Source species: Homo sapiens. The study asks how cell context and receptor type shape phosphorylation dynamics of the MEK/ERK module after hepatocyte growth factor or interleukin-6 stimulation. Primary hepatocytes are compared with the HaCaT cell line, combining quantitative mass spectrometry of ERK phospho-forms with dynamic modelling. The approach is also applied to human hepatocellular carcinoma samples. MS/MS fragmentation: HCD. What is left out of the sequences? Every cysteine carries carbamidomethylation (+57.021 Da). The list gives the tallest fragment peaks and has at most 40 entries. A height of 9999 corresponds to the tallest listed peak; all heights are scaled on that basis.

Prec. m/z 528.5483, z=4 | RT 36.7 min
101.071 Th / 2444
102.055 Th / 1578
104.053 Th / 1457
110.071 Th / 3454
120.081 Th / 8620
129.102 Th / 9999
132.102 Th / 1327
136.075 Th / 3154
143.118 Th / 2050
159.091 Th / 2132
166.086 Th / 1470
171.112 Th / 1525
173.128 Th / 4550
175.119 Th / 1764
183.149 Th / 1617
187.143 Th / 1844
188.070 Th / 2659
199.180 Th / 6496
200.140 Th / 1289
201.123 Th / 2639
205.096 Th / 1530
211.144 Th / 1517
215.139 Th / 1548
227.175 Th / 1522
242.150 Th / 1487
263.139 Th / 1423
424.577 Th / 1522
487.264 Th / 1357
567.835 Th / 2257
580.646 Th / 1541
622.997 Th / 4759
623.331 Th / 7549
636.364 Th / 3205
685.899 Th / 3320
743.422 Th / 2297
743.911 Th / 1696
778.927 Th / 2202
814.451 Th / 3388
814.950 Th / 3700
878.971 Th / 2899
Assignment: ILQEAADVHARYIELLTR 99%
Mods: none | Calculated monoisotopic mass: 2110.1535 Da | From protein: Desmoplakin (DSP, P15924) | Species: Homo sapiens | Precursor neutral mass: 2110.164 Da | Order not shown by the fragments: A6-D7, A10-T17
Matched peaks:
101.071 → imm(Q)
102.055 → imm(E)
110.071 → imm(H)
136.075 → imm(Y)
175.119 → y1
199.180 → a2
227.175 → b2
424.577 → y10^3
567.835 → y9^2
636.364 → y10^2
685.899 → y11^2
778.927 → y13^2
814.451 → y14^2
814.950 → y14^2 M+1
878.971 → y15^2